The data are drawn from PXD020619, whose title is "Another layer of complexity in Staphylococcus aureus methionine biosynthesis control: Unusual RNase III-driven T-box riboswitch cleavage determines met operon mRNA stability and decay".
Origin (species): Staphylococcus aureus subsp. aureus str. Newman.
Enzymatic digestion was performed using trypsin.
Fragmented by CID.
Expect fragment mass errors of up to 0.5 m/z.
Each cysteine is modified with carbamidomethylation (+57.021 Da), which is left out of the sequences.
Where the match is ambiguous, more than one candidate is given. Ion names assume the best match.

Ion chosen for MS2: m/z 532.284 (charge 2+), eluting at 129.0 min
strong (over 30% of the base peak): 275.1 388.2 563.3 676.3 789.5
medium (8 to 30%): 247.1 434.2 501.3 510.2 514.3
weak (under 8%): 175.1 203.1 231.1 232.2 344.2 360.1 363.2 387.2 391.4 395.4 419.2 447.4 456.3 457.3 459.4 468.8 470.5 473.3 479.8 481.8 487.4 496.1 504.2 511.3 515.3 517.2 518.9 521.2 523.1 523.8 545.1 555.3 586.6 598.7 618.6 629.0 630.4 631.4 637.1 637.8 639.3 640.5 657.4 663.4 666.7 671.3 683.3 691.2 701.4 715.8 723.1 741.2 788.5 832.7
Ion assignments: y(3) (363.2), y(4) (434.2), y(5) (563.3), y(6) (676.3), y(7) (789.5), y(8)(2+) (468.8), b(2) (275.1), b(3) (388.2), b(4) (501.3), b(5) (630.4), b(6) (701.4), a(2) (247.1), b(5)+i (631.4)
Rank 1: [+26.0157]-TFIIEAMGR (likely)